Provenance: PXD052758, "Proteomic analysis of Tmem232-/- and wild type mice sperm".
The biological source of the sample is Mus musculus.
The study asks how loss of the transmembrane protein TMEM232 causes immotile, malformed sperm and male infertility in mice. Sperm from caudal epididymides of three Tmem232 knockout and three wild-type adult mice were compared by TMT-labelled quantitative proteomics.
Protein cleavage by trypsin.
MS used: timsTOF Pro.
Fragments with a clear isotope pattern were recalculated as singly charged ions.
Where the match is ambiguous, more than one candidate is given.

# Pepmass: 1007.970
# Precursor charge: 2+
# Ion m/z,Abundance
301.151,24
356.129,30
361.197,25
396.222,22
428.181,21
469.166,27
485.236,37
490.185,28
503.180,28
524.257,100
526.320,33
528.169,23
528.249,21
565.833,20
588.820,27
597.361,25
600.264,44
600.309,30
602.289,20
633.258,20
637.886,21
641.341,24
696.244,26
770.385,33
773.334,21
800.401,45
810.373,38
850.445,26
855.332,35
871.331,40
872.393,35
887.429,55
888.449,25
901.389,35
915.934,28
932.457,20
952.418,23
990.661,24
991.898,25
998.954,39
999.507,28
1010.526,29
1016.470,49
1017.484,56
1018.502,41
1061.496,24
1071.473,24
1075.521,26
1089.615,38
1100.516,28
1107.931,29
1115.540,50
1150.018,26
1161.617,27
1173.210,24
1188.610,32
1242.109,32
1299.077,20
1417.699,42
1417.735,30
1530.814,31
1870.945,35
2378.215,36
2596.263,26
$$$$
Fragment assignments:
361.20 y(2) +WR
524.26 y(3) +Y
800.40 y(5) +YL
887.43 y(6) +S
1016.47 y(7) +E
1115.54 y(8) +V
485.24 b(4)
600.26 b(5) +D
998.95 parent-H2O^2
Rank 1: LQQDDNWVESYLYWR
Certainty: 0.99
Alternative assignments: none
Formula: C93H127N23O28
Cleavages seen: 8 of 14
Protein match: Motile sperm domain-containing protein 2 (Mospd2, Q9CWP6)
Protein positions: 40-54
Organism: Mus musculus
Measured neutral mass: 2013.925 Da